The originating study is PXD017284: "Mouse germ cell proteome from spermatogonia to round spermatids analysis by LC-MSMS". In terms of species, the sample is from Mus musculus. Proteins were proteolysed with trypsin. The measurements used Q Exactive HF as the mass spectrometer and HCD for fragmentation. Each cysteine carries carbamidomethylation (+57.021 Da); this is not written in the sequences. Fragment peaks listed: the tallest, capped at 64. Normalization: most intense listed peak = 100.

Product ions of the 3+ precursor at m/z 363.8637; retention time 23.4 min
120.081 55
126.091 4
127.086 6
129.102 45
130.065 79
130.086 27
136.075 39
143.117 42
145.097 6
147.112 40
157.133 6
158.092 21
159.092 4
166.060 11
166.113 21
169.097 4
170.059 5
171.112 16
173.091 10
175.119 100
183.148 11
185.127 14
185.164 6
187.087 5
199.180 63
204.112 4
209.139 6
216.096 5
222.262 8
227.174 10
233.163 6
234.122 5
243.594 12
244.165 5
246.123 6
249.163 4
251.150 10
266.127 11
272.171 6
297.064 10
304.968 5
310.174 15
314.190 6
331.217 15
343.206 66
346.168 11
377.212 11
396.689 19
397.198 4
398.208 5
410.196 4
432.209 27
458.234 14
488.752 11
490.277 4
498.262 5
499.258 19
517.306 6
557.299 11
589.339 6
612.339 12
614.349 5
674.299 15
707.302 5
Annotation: 175.119 -> y1 +R; 331.217 -> y2 +R; 166.113 -> y2^2; 346.168 -> y6^2; 396.689 -> y7^2 +T; 432.209 -> y8^2 +A; 488.752 -> y9^2 +L; 227.174 -> b2 +LL; 458.234 -> b9^2; 158.092 -> y1-NH3; 314.190 -> y2-NH3; 674.299 -> y6-NH3; 199.180 -> a2; 216.096 -> TGG internal
Ranking:
1. LLATGGMDRR (99%)
Modified residues: none; Theoretical neutral mass: 1088.5761 Da; Precursor mass error: -6.2 ppm; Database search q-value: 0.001; Protein's organism: Mus musculus; Residues the ladder does not order: G5-D8